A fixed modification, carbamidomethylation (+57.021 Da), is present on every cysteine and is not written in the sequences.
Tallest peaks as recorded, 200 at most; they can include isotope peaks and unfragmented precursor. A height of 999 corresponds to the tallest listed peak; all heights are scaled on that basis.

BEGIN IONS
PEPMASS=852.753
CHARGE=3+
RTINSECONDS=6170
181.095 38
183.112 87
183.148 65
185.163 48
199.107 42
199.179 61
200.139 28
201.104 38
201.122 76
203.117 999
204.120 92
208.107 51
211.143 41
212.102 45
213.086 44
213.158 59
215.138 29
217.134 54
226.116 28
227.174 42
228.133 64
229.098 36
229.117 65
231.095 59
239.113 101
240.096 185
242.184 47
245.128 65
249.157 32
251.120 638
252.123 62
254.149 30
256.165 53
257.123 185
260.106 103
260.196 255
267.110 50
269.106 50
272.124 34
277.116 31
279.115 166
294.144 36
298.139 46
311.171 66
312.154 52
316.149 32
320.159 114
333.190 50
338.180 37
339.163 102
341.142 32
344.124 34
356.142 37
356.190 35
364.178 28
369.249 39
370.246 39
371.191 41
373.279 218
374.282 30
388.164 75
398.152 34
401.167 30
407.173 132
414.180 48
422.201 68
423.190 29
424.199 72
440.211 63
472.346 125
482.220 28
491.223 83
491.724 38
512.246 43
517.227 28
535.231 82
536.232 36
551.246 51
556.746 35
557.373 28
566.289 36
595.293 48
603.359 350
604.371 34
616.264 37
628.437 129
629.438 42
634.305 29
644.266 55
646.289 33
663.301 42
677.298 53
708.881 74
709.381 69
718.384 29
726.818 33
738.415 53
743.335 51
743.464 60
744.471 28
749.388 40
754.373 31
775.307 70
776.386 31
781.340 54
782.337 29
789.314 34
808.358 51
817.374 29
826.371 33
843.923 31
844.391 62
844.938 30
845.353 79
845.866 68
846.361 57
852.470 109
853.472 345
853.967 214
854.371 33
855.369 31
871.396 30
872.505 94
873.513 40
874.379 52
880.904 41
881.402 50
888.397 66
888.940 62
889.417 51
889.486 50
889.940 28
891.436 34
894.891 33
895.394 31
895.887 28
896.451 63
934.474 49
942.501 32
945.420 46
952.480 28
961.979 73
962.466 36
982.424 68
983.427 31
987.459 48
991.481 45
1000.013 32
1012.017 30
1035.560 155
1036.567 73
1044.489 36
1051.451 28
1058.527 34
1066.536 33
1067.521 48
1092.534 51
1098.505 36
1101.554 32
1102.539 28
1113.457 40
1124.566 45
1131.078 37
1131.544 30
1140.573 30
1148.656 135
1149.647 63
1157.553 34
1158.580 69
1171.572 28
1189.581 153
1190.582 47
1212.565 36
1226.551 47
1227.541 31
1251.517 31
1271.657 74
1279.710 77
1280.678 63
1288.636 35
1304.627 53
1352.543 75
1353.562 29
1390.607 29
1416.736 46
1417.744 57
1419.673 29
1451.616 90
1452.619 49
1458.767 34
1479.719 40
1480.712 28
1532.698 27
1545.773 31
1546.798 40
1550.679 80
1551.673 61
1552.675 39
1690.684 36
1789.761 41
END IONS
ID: FMQQVTEFEHMLYEDGVVIIK
Match probability: 99%
Mods: none
Calculated mass: 2555.2440 Da
Matched intensity: 24%
Cleavages seen: 13 of 20
Protein match: ADP/GDP-polyphosphate phosphotransferase (NITMOv2_3951, A0A0K2GHC4)
Precursor neutral mass: 2555.237 Da
Peaks accounted for:
  251.120 a2
  260.196 y2
  373.279 y3
  279.115 b2
  1035.560 y9
  1148.656 y10
  407.173 b3
  628.437 y6
  472.346 y4
  872.505 y8
  535.231 b4
  388.164 int MQQ
  708.881 y12 2+
  1036.567 y9 13C
  961.979 y16 2+
  709.381 y12 2+ 13C
  252.123 a2 13C
  743.464 y7
  256.165 int GVV
  242.184 y2-H2O
  629.438 y6 13C
  371.191 int DGVV
  873.513 y8 13C
  369.249 int GVVI
  536.232 b4 13C
  356.190 int QQV
  272.124 int DGV
  1066.536 y18-H2O 2+
  374.282 y3 13C
  401.167 int EDGV
  634.305 b5
  744.471 y7 13C

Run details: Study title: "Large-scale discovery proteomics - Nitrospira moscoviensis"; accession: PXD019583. Origin (species): Nitrospira moscoviensis. Sample details: run type: fraction series; strain: M-1; genome: NZ_CP011801.1; material: cells; medium: NOB mineral salts medium with nitrite; setting: membrane bioreactor, steady state; extract: soluble protein fraction, high pH reversed-phase fractionated; fraction: high pH fraction 8. Proteolysis: trypsin. Instrument | Q Exactive.